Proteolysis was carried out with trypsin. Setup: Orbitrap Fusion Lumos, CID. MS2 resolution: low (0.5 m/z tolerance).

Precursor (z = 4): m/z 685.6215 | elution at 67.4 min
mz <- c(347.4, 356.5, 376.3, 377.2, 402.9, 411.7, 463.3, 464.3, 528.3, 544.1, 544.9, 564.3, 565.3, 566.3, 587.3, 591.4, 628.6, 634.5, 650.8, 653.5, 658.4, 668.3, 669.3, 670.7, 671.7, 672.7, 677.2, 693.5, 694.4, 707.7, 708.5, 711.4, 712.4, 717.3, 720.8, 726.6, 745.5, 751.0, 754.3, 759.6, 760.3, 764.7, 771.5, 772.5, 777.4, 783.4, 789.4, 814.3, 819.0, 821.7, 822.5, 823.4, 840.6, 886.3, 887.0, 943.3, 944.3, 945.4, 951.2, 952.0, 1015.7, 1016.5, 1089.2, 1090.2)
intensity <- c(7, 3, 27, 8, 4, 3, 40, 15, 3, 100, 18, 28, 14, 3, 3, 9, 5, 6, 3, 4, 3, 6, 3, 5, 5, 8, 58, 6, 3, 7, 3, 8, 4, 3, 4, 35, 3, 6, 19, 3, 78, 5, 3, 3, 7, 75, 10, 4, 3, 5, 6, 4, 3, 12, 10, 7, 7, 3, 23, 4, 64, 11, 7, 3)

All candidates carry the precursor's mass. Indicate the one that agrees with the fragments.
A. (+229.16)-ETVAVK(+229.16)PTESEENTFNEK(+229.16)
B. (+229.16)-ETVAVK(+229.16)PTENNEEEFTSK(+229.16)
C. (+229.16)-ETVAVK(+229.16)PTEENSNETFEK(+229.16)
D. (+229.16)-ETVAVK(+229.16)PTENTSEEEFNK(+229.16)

B, (+229.16)-ETVAVK(+229.16)PTENNEEEFTSK(+229.16).

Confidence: 0.99
Annotation:
- 376.3: y1
- 377.2: y1 iso1
- 463.3: y2
- 464.3: y2 iso1
- 544.1: b6^2+
- 564.3: y3
- 693.5: y4-H2O
- 711.4: y4
- 712.4: y4 iso1
- 822.5: y5-H2O
- 840.6: y5
- 886.3: b12^2+